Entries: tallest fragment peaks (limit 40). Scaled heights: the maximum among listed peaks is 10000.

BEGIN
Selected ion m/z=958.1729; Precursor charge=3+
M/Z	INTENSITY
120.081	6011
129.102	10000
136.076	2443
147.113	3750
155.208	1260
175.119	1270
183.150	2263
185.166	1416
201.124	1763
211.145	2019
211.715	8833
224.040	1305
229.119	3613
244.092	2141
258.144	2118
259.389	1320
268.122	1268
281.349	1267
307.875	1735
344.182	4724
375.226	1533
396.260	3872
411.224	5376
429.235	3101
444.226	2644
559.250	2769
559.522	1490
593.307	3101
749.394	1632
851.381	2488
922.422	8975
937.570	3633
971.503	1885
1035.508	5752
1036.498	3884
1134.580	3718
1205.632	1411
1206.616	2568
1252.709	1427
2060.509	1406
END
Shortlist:
- IDLSLKPGLPAFQDTAAVLAEEM[+15.9949]AVEK [90%]
PTMs: oxidation on M23 | Elemental formula: C128H210N30O42S | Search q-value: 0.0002 | Source protein: D-ribose pyranase (rbsD, P36946) | Taxon: Bacillus subtilis | Order taken from the database: I1-D2, L3-S4, L5-L9, P10-F12, Q13-A16, M23-A24, V25-E26
What each peak is: y1 = 147.113, y3 = 375.226, y5 = 593.307, y7 = 851.381, y8 = 922.422, y9 = 1035.508, y10 = 1134.580, y11 = 1205.632, b2 = 229.119, b4 = 429.235, b9 = 937.570, b12 = 1252.709, y1-H2O = 129.102, y2-H2O = 258.144, y9-CH4SO = 971.503, b4-H2O = 411.224, a2 = 201.124, internal LP-CO = 183.150, internal LP = 211.145, internal QD = 244.092, internal LKPG = 396.260, internal PAFQ = 444.226, internal PAFQD = 559.250, immonium F = 120.081

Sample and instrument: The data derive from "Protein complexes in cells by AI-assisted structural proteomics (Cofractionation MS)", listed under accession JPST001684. Biological source: Bacillus subtilis subsp. subtilis str. 168. Experimental condition: strain: 168. Peptides were produced with trypsin as the protease. The spectra were recorded on Q Exactive.